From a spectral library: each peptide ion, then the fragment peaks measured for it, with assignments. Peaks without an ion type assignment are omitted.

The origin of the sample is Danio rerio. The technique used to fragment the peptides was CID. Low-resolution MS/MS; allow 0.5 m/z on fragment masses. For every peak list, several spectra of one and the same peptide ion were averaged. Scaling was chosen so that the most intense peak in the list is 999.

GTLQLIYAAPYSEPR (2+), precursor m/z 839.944
401.00	67	y(3)
598.00	58	a(6)
626.20	253	b(6)
748.40	999	y(6)
789.20	199	b(7)
819.20	831	y(7)
820.20	406	y(7) isotope
831.80	304	precursor-NH3++
843.40	78	b(8)-NH3
860.40	215	b(8)
890.20	303	y(8)
891.20	130	y(8) isotope
913.40	298	b(9)-H2O
931.20	662	b(9)
932.20	307	b(9) isotope
1053.20	461	y(9)
1054.20	376	y(9) isotope
1191.40	116	b(11)
1407.40	116	y(12) or b(13)
Match probability: 99%

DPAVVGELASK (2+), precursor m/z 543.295
256.00	25	a(3)
266.00	70	b(3)-H2O
284.00	297	b(3)
305.20	41	y(3)
355.20	134	a(4)
365.20	28	b(4)-H2O
383.20	519	b(4)
384.20	109	b(4) isotope
418.20	46	y(4)
437.20	31	y(9)++
482.40	292	b(5)
483.20	98	b(5) isotope
539.20	55	b(6)
604.40	559	y(6)
605.40	189	y(6) isotope
668.40	36	b(7)
685.40	25	y(7)-H2O
703.40	999	y(7)
704.40	381	y(7) isotope
781.40	53	b(8)
782.40	27	b(8) isotope
802.40	99	y(8)
803.60	43	y(8) isotope
852.40	116	b(9)
853.40	67	b(9) isotope
939.40	30	b(10)
940.60	21	b(10) isotope
Match probability: 99%

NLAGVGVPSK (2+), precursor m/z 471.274
282.20	99	b(3)-NH3
299.20	388	b(3)
331.20	990	y(3)
430.20	207	y(4)
455.40	480	b(5)
456.20	139	b(5) isotope
462.40	321	precursor-H2O++
487.40	939	y(5)
488.40	222	y(5) isotope
586.40	266	y(6)
593.40	148	b(7)-H2O
611.40	447	b(7)
612.40	177	b(7) isotope
643.40	853	y(7)
644.40	266	y(7) isotope
714.40	999	y(8)
715.40	390	y(8) isotope
Match probability: 99%

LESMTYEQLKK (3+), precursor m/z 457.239
215.00	69	a(2)
243.20	81	b(2)
451.40	357	precursor-H2O+++
520.80	31	y(8)++
555.40	71	y(9)-H2O++
564.40	999	y(9)++
619.80	95	y(10)-H2O++
629.00	186	y(10)++
Match probability: 99%